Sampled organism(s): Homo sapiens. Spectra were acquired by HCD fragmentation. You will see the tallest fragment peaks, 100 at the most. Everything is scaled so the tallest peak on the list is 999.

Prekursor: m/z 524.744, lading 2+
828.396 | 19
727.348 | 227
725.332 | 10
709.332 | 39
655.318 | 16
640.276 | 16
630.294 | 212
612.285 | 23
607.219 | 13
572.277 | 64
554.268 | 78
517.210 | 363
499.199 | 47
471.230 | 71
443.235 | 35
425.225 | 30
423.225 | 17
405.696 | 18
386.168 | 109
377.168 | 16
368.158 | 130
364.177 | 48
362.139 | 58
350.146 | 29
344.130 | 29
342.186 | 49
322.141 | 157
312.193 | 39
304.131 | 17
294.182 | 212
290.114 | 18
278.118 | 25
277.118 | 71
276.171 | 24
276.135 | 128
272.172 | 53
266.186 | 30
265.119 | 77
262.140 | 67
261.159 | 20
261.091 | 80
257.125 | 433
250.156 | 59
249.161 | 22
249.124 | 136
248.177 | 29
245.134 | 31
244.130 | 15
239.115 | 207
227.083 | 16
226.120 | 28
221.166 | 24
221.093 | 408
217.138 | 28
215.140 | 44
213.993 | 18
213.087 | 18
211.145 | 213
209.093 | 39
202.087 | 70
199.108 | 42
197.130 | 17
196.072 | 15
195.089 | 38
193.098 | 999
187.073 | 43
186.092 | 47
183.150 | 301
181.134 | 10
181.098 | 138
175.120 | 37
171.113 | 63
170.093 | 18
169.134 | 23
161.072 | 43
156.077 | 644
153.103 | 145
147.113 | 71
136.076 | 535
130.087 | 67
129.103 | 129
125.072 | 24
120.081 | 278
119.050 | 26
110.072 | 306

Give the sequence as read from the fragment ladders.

The neutral mass calculated from the precursor m/z 524.744 and charge 2+ is 1047.473 Da.

y series read C-terminus first; origin at water plus a proton (19.018):
y1 156.077: +137.059 = H
y2 257.125: +101.048 = T
y3 386.168: +129.043 = E
y4 517.210: +131.042 = M
y5 630.294: +113.084 = L/I
y6 727.348: +97.054 = P
y7 828.396: +101.048 = T
End of the y ladder to MH+: 220.08 = tentatively G + Y, order unknown

b ladder (N-terminus first), start = proton (1.007):
b2 221.093: +220.086 = tentatively G + Y, order unknown
b3 322.141: +101.048 = T

Together the steps give [220.086 Da]TPLMETH, with each open stretch written as its mass. I and L are not distinguished.

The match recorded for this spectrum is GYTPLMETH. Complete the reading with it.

220.086 = GY (calculated 220.085)
Peptide mass: 1047.470 Da (calculated).

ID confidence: 99%
What each peak is: 156.077 (y1) | 257.125 (y2) | 386.168 (y3) | 517.210 (y4) | 630.294 (y5) | 727.348 (y6) | 364.177 (y6++) | 828.396 (y7) | 221.093 (b2) | 322.141 (b3) | 239.115 (y2-H2O) | 368.158 (y3-H2O) | 499.199 (y4-H2O) | 612.285 (y5-H2O) | 709.332 (y6-H2O) | 405.696 (y7-H2O++) | 304.131 (b3-H2O) | 193.098 (a2) | 171.113 (int. TP-CO) | 181.098 (int. TP-H2O) | 183.150 (int. PL-CO) | 199.108 (int. TP) | 211.145 (int. PL) | 217.138 (int. LM-CO) | 245.134 (int. LM) | 261.091 (int. ME) | 265.119 (int. YT) | 294.182 (int. TPL-H2O) | 312.193 (int. TPL) | 342.186 (int. PLM) | 344.130 (int. MET-H2O) | 362.139 (int. MET) | 443.235 (int. TPLM) | 471.230 (int. PLME) | 572.277 (int. PLMET) | 110.072 (immonium H) | 136.076 (immonium Y)